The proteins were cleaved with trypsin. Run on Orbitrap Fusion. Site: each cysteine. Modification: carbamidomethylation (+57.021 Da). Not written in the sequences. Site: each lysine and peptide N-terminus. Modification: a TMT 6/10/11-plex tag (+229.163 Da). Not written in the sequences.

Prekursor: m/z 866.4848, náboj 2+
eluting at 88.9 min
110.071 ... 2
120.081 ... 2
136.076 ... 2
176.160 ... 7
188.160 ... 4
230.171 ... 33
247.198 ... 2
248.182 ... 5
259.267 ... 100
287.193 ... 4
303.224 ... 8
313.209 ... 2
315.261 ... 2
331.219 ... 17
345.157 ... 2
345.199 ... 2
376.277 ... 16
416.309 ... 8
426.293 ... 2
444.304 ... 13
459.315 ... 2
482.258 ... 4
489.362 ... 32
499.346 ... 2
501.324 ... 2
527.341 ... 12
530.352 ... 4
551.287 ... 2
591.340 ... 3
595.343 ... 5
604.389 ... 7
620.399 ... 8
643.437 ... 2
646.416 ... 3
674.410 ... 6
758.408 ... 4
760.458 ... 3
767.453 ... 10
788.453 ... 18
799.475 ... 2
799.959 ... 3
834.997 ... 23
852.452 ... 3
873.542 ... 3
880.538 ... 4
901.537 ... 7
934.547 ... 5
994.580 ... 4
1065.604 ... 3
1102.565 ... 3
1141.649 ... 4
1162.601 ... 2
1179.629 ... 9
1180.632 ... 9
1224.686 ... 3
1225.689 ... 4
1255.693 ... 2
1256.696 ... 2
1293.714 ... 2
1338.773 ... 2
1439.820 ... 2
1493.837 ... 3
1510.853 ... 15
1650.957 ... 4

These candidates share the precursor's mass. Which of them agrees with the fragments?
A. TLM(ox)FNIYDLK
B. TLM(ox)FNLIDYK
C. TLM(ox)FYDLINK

A, i.e. TLM(ox)FNIYDLK.

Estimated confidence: highly likely
Assigned peaks:
* 376.277 = y1
* 489.362 = y2
* 604.389 = y3
* 767.453 = y4
* 880.538 = y5
* 994.580 = y6
* 1141.649 = y7
* 331.219 = b1
* 444.304 = b2
* 591.340 = b3
* 852.452 = b5
* 1224.686 = y8-CH4SO
* 426.293 = b2-H2O
* 527.341 = b3-CH4SO
* 674.410 = b4-CH4SO
* 788.453 = b5-CH4SO
* 901.537 = b6-CH4SO
* 1179.629 = b8-CH4SO
* 303.224 = a1
* 416.309 = a2
* 120.081 = imm. F
* 136.076 = imm. Y
* 230.171 = cleaved tag
* 1180.632 = b8-CH4SO 13C
* 1225.689 = y8-CH4SO 13C